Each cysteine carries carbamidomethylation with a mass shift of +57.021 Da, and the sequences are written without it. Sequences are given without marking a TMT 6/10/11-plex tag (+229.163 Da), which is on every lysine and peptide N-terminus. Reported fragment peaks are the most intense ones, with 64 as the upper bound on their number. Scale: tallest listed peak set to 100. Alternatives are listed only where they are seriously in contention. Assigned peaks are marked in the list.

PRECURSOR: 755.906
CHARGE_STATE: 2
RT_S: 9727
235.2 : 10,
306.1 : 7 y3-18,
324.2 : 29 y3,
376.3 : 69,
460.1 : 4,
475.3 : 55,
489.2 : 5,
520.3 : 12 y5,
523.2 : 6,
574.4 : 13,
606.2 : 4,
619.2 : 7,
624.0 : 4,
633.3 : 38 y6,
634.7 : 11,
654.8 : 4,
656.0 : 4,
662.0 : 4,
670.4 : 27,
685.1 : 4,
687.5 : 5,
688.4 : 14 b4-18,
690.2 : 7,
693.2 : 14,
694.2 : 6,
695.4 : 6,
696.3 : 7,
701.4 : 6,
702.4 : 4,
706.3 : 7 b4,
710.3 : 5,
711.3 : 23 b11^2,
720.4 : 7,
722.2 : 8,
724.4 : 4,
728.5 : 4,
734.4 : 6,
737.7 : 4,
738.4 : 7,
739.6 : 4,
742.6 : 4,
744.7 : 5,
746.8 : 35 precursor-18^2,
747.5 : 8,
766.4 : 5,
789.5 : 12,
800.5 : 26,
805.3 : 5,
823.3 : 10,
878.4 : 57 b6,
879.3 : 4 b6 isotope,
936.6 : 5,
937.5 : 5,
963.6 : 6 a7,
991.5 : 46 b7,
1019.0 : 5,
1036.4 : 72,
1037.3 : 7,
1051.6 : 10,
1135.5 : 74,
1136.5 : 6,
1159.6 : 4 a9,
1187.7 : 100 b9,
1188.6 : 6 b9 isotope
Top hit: LYAEGDIPVPHA (confidence 30%)

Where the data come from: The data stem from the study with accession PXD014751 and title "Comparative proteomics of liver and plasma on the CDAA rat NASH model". Sample origin: Rattus norvegicus. The sample: strain: Han Wistar (RjHan:WI); time: 12 weeks on diet; diet: CDAA and CSAA animals mixed in one TMT plex. The peptides result from digestion with trypsin. The instrument in this experiment was Orbitrap Fusion Lumos; ions were fragmented by CID. Expect fragment mass errors of up to 0.5 m/z.